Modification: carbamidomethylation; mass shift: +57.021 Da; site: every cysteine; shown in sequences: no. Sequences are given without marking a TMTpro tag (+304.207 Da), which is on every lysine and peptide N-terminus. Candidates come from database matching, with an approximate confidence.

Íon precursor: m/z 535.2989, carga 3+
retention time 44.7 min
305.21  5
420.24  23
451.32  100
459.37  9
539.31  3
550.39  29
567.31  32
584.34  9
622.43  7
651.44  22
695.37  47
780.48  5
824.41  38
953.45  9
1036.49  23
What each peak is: 451.32 (y1 +K) | 550.39 (y2 +V) | 651.44 (y3 +T) | 780.48 (y4 +E) | 420.24 (b1 +D) | 567.31 (b2 +F) | 695.37 (b3 +Q) | 824.41 (b4 +E) | 953.45 (b5 +E) | 1036.49 (b6-18) | 539.31 (a2) | 305.21 (cleaved tag)
Candidates: {"DFQEETVK": "99%"}
Mods: only the fixed ones
Precursor mass error: -0.1 ppm
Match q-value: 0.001
Order not shown by the fragments: none

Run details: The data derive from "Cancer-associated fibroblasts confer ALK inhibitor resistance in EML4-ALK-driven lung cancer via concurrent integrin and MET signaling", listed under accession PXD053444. Sample: Homo sapiens. Conditions of this sample: run type: fraction series; extract: whole proteome (no phospho-enrichment); tmt channels: vehicle (DMSO) or ALK inhibitor (AL1), monoculture or coculture with fibroblasts, 4 replicates each; fraction: 08. Digested with trypsin. Acquisition was done on Q Exactive.